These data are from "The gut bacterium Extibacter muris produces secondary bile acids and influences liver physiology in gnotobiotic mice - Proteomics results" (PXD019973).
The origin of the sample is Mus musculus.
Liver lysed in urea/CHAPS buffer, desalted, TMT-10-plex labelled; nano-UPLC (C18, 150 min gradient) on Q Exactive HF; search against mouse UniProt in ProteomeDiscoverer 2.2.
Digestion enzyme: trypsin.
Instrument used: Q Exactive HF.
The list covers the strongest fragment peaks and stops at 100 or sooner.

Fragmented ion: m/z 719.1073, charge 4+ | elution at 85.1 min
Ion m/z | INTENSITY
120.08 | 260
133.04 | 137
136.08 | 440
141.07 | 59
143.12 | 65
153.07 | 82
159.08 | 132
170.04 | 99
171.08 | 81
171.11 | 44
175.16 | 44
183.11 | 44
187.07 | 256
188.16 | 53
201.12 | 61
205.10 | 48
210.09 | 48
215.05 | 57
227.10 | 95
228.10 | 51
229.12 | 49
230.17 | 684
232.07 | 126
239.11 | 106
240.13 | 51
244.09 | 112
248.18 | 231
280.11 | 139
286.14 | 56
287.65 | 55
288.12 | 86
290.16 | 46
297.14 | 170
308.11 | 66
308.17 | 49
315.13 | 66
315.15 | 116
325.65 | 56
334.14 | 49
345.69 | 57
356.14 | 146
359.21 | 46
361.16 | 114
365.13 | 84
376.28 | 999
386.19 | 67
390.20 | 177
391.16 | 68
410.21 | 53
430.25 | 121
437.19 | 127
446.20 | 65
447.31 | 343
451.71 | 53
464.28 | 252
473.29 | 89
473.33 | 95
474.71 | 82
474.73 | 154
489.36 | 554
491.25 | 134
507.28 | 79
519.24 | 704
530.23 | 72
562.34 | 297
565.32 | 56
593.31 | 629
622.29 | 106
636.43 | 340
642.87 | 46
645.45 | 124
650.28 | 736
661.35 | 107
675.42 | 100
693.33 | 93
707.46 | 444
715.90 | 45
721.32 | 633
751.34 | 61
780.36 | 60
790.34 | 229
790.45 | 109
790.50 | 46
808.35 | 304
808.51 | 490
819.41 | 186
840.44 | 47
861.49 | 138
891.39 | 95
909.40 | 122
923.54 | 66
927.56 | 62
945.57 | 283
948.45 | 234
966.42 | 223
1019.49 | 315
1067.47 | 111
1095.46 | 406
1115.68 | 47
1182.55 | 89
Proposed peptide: [+229.1629]-C[+57.0215]EMASTGEVAC[+57.0215]FGEGIHTAFLK[+229.1629] [99%]
Formula: C119[13C]8H199N29[15N]2O38S3
Theoretical neutral mass: 2872.3964 Da
Mass error: +1.3 ppm
Share of listed intensity explained: 63%
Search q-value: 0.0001
Protein match: Carbamoyl-phosphate synthase [ammonia], mitochondrial (Cps1, Q8C196)
Observed mass: 2872.400 Da
Residues the ladder does not order: A10-E14, G15-I16
Ions assigned:
| m/z | ion |
|---|---|
| 120.08 | Imm-F |
| 133.04 | Imm-C(cam) |
| 141.07 | int(AS-H2O) |
| 143.12 | int(VA-CO) |
| 159.08 | int(AS) |
| 171.11 | int(VA) |
| 187.07 | int(GE) |
| 201.12 | int(EV-CO) |
| 205.10 | int(FG) |
| 229.12 | int(EV) |
| 230.17 | whole tag |
| 232.07 | int(AC[+57.0215]) |
| 239.11 | int(HT) |
| 244.09 | int(GEG) |
| 280.11 | int(C[+57.0215]F-CO) |
| 286.14 | int(GEV) |
| 288.12 | int(TGE) |
| 308.11 | int(C[+57.0215]F) |
| 308.17 | int(GIH) |
| 334.14 | int(FGE) |
| 365.13 | int(C[+57.0215]FG) |
| 376.28 | y1 |
| 390.20 | b1 |
| 391.16 | int(FGEG) |
| 464.28 | y6-H2O(2+) |
| 473.29 | y6(2+) |
| 489.36 | y2 |
| 491.25 | a2 |
| 519.24 | b2 |
| 622.29 | a3 |
| 636.43 | y3 |
| 650.28 | b3 |
| 693.33 | a4 |
| 707.46 | y4 |
| 715.90 | y11-H2O(2+) |
| 721.32 | b4 |
| 780.36 | a5 |
| 790.34 | b5-H2O |
| 790.50 | y5-H2O |
| 808.35 | b5 |
| 808.51 | y5 |
| 840.44 | y13(2+) |
| 891.39 | b6-H2O |
| 909.40 | b6 |
| 927.56 | y6-H2O |
| 945.57 | y6 |
| 966.42 | b7 |
| 1067.47 | a8 |
| 1095.46 | b8 |
| 1115.68 | y8 |